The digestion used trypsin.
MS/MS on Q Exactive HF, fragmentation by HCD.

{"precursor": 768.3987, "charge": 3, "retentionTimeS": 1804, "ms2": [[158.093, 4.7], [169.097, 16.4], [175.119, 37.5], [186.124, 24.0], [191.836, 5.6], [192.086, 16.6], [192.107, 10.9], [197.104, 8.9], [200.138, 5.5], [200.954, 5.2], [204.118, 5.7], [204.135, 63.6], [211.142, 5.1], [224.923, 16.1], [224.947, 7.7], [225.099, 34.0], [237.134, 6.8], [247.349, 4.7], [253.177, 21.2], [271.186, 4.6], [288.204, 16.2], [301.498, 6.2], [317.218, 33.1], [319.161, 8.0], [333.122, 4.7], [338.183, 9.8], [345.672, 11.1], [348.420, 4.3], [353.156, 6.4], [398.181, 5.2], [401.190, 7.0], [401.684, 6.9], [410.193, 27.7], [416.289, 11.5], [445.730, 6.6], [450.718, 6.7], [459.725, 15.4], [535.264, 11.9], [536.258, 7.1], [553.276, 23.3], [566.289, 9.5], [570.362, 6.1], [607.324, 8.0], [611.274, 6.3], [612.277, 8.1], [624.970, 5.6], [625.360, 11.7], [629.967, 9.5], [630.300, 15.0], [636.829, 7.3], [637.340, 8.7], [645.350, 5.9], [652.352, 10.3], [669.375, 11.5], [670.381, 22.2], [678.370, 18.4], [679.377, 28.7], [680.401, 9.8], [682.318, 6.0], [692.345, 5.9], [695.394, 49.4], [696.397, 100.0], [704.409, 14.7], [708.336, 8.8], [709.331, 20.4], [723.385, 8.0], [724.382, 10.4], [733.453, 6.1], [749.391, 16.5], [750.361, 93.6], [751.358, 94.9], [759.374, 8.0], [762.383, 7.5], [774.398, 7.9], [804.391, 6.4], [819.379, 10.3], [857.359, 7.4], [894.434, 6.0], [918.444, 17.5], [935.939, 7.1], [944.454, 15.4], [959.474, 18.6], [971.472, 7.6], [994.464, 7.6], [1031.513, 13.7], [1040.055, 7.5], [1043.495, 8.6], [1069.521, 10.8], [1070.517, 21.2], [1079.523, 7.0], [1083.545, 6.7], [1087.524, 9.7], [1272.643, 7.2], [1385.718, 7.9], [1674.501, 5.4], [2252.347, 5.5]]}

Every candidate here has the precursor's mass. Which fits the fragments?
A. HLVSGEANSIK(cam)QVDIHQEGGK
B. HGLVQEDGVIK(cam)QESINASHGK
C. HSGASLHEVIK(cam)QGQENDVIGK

Pick C, HSGASLHEVIK(cam)QGQENDVIGK. Ion types: b and y; matched: 2 for A, 3 for B and 22 for C.

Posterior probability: 0.90
Identified fragments:
- 186.124: y2-H2O
- 197.104: a2
- 204.135: y2
- 225.099: b2
- 317.218: y3
- 338.183: SLH internal
- 345.672: b7^2
- 353.156: b4
- 401.190: b8-H2O^2
- 410.193: b8^2
- 416.289: y4
- 450.718: b9-H2O^2
- 459.725: b9^2
- 535.264: b6-H2O
- 553.276: b6
- 636.829: y11^2
- 645.350: y6
- 762.383: precursor-H2O^3
- 774.398: y7
- 819.379: b8
- 918.444: b9
- 935.939: b17-NH3^2
- 944.454: b17^2
- 959.474: y9
- 1031.513: b10
- 1040.055: y19^2
- 1069.521: y10-H2O
- 1070.517: y10-NH3
- 1083.545: y20^2
- 1087.524: y10
- 1272.643: y11
- 1385.718: y12